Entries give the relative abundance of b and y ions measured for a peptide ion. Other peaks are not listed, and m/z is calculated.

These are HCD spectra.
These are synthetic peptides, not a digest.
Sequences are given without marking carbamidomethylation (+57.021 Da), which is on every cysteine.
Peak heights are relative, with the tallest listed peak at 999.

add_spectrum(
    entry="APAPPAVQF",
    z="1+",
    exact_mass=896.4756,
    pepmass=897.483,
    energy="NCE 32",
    data=[(826.446, 9, "y8"), (732.404, 31, "b8"), (729.393, 13, "y7"), (658.356, 999, "y6"), (604.345, 120, "b7"), (561.303, 103, "y5"), (505.277, 68, "b6"), (434.240, 28, "b5"), (393.213, 14, "y3"), (337.187, 130, "b4"), (294.145, 23, "y2"), (240.134, 33, "b3"), (169.097, 103, "b2"), (166.086, 11, "y1")]
)

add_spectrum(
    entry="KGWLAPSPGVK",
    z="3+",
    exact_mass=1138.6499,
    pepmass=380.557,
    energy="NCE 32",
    data=[(655.377, 20, "y7"), (584.340, 451, "y6"), (556.324, 254, "b5"), (497.279, 175, "b10(2+)"), (487.287, 274, "y5"), (485.287, 770, "b4"), (400.255, 999, "y4"), (372.203, 128, "b3"), (303.203, 155, "y3"), (292.674, 158, "y6(2+)"), (246.181, 112, "y2"), (243.147, 25, "b4(2+)"), (200.631, 68, "y4(2+)"), (186.124, 56, "b2"), (147.113, 255, "y1")]
)

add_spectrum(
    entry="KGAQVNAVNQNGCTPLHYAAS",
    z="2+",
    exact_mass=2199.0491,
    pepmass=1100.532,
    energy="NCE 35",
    data=[(1442.681, 225, "b14"), (1181.602, 190, "b12"), (1076.483, 232, "y10"), (1012.492, 367, "b19(2+)"), (1010.538, 219, "b10"), (976.973, 160, "b18(2+)"), (895.442, 555, "b17(2+)"), (882.479, 392, "b9"), (770.370, 175, "b15(2+)"), (768.436, 864, "b8"), (758.383, 675, "y7"), (669.368, 488, "b7"), (598.331, 340, "b6"), (591.305, 218, "b12(2+)"), (548.246, 999, "y5"), (484.288, 759, "b5"), (385.219, 235, "b4"), (257.161, 195, "b3")]
)

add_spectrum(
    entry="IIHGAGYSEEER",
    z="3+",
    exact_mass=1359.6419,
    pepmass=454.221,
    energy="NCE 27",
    data=[(997.422, 22, "y9"), (940.401, 5, "y8"), (928.452, 23, "b9"), (869.364, 16, "y7"), (812.342, 17, "y6"), (799.410, 81, "b8"), (712.378, 387, "b7"), (649.279, 866, "y5"), (624.286, 36, "y11(2+)"), (567.744, 76, "y10(2+)"), (562.247, 762, "y4"), (549.314, 471, "b6"), (492.293, 91, "b5"), (464.730, 9, "b9(2+)"), (433.204, 999, "y3"), (421.256, 39, "b4"), (406.675, 23, "y6(2+)"), (400.208, 45, "b8(2+)"), (364.234, 119, "b3"), (356.692, 20, "b7(2+)"), (325.143, 197, "y5(2+)"), (304.162, 395, "y2"), (281.627, 14, "y4(2+)"), (275.161, 5, "b6(2+)"), (227.175, 31, "b2"), (217.106, 8, "y3(2+)"), (175.119, 178, "y1")]
)

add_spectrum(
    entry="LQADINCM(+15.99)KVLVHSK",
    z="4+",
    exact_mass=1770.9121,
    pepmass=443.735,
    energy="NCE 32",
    data=[(1117.586, 34, "y9"), (957.555, 46, "y8"), (810.520, 105, "y7"), (765.892, 36, "y13(2+)"), (730.373, 373, "y12(2+)"), (682.425, 271, "y6"), (672.860, 450, "y11(2+)"), (616.318, 999, "y10(2+)"), (583.356, 556, "y5"), (559.296, 318, "y9(2+)"), (541.298, 40, "b5"), (479.281, 108, "y8(2+)"), (470.272, 322, "y4"), (448.909, 55, "y11(3+)"), (428.214, 136, "b4"), (411.214, 80, "y10(3+)"), (405.763, 45, "y7(2+)"), (371.204, 525, "y3"), (313.187, 104, "b3"), (242.150, 576, "b2"), (234.145, 486, "y2"), (186.106, 43, "y3(2+)"), (147.113, 337, "y1")]
)

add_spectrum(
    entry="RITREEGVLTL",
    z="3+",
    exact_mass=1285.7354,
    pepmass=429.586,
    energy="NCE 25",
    data=[(941.516, 7, "b8"), (578.328, 990, "b10(2+)"), (527.804, 999, "b9(2+)"), (471.262, 360, "b8(2+)"), (421.728, 28, "b7(2+)"), (393.217, 21, "b6(2+)"), (233.150, 154, "y2"), (132.102, 330, "y1")]
)

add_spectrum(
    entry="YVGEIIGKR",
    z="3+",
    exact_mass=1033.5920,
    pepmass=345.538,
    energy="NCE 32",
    data=[(772.468, 379, "y7"), (715.446, 99, "y6"), (586.404, 518, "y5"), (473.319, 999, "y4"), (449.203, 30, "b4"), (436.272, 25, "y8(2+)"), (386.737, 125, "y7(2+)"), (360.235, 906, "y3"), (358.227, 21, "y6(2+)"), (320.160, 34, "b3"), (303.214, 57, "y2"), (293.705, 110, "y5(2+)"), (263.139, 59, "b2"), (237.163, 65, "y4(2+)"), (180.621, 13, "y3(2+)"), (175.119, 317, "y1")]
)

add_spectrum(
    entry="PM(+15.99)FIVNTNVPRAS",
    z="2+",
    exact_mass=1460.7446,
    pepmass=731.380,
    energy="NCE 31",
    data=[(1364.699, 52, "y12"), (1217.664, 716, "y11"), (1070.595, 371, "y10"), (1032.518, 48, "b9"), (957.511, 942, "y9"), (933.450, 29, "b8"), (858.443, 707, "y8"), (819.407, 23, "b7"), (744.400, 230, "y7"), (718.359, 29, "b6"), (678.858, 18, "b12(2+)"), (643.352, 168, "y6"), (643.340, 168, "b11(2+)"), (604.316, 142, "b5"), (529.309, 90, "y5"), (505.248, 346, "b4"), (430.241, 642, "y4"), (392.164, 654, "b3"), (333.188, 25, "y3"), (245.095, 999, "b2")]
)

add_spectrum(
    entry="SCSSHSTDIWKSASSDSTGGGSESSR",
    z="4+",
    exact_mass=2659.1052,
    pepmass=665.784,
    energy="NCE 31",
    data=[(1161.463, 175, "b10"), (975.384, 212, "b9"), (912.379, 111, "b17(2+)"), (868.863, 492, "b16(2+)"), (862.300, 207, "b8"), (736.322, 999, "y8"), (680.285, 134, "b20(3+)"), (679.301, 622, "y7"), (622.279, 301, "y6"), (565.258, 160, "y5"), (478.226, 261, "y4"), (368.665, 201, "y8(2+)"), (349.183, 293, "y3"), (311.643, 90, "y6(2+)"), (248.070, 84, "b2"), (175.119, 125, "y1")]
)

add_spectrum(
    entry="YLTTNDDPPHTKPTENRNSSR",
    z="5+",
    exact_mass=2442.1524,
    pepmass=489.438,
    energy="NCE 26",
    data=[(925.941, 2, "y16(2+)"), (868.427, 3, "y15(2+)"), (823.347, 11, "b7"), (810.914, 28, "y14(2+)"), (762.387, 34, "y13(2+)"), (723.009, 11, "y19(3+)"), (713.861, 24, "y12(2+)"), (708.320, 13, "b6"), (689.326, 83, "y18(3+)"), (655.644, 325, "y17(3+)"), (645.331, 51, "y11(2+)"), (617.630, 92, "y16(3+)"), (594.808, 21, "y10(2+)"), (593.293, 4, "b5"), (579.287, 41, "y15(3+)"), (540.945, 999, "y14(3+)"), (530.760, 86, "y9(2+)"), (508.594, 139, "y13(3+)"), (482.234, 14, "y8(2+)"), (476.243, 91, "y12(3+)"), (463.226, 2, "y4"), (431.710, 6, "y7(2+)"), (430.557, 5, "y11(3+)"), (378.202, 19, "b3"), (367.189, 46, "y6(2+)"), (354.176, 28, "y9(3+)"), (277.155, 94, "b2"), (175.119, 3, "y1")]
)

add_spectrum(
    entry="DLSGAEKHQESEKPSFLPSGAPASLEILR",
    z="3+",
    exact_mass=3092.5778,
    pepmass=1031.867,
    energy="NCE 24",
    data=[(1883.913, 25, "b17"), (1654.916, 72, "y16"), (1470.832, 25, "y14"), (1439.676, 86, "b13"), (1403.698, 12, "b27(2+)"), (1347.156, 22, "b26(2+)"), (1323.763, 76, "y13"), (1311.581, 39, "b12"), (1261.174, 35, "y23(2+)"), (1210.679, 767, "y12"), (1197.127, 76, "y22(2+)"), (1128.597, 31, "y21(2+)"), (1113.626, 23, "y11"), (1098.532, 110, "b21(2+)"), (1095.506, 44, "b10"), (1064.568, 12, "y20(2+)"), (1063.013, 13, "b20(2+)"), (1034.503, 34, "b19(2+)"), (1000.047, 78, "y19(2+)"), (990.987, 22, "b18(2+)"), (969.573, 26, "y9"), (942.460, 999, "b17(2+)"), (898.536, 170, "y8"), (892.009, 41, "y17(2+)"), (885.918, 97, "b16(2+)"), (838.405, 24, "b8"), (827.962, 92, "y16(2+)"), (812.384, 33, "b15(2+)"), (768.868, 20, "b14(2+)"), (720.342, 165, "b13(2+)"), (701.346, 25, "b7"), (662.385, 30, "y13(2+)"), (643.414, 12, "y5"), (605.843, 62, "y12(2+)"), (573.251, 43, "b6"), (444.209, 21, "b5"), (401.287, 17, "y3"), (229.118, 11, "b2"), (175.119, 17, "y1")]
)